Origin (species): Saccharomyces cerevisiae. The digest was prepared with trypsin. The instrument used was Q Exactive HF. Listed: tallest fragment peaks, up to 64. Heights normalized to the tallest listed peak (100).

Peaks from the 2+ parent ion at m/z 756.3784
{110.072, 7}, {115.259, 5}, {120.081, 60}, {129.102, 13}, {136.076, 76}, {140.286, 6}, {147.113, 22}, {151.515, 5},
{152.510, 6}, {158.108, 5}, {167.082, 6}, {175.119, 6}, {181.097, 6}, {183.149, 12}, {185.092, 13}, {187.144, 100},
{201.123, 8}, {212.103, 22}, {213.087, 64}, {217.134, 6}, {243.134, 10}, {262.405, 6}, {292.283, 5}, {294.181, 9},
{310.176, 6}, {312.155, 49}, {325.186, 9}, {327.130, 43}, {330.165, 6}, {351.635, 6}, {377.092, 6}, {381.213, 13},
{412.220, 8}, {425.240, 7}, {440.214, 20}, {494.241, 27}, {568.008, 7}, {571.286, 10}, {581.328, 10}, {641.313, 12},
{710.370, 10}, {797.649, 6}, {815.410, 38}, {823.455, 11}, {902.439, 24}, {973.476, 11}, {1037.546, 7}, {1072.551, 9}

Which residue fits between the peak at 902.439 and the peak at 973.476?
The two peaks differ by 71.037; this matches alanine (A), residue mass 71.037.

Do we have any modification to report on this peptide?
No reportable modification.

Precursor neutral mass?
1510.742 Da, the result of (m/z minus 1.00728) times 2.

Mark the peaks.
120.081 -> imm(F); 129.102 -> y1-H2O; 136.076 -> imm(Y); 147.113 -> y1; 185.092 -> a2; 212.103 -> internal-PN; 213.087 -> b2; 294.181 -> y2; 325.186 -> internal-PNL; 327.130 -> b3; 412.220 -> a4; 440.214 -> b4; 571.286 -> y5; 815.410 -> y7; 902.439 -> y8; 973.476 -> y9; 1072.551 -> y10

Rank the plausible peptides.
  DPNLVASPFGGYFK	almost certain, 99%

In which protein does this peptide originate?
[NU+] prion formation protein 1 (NEW1, Q08972), residues 19 to 32.

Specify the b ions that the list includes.
b2, b3 and b4.

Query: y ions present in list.
y1, y2, y5, y7, y8, y9 and y10.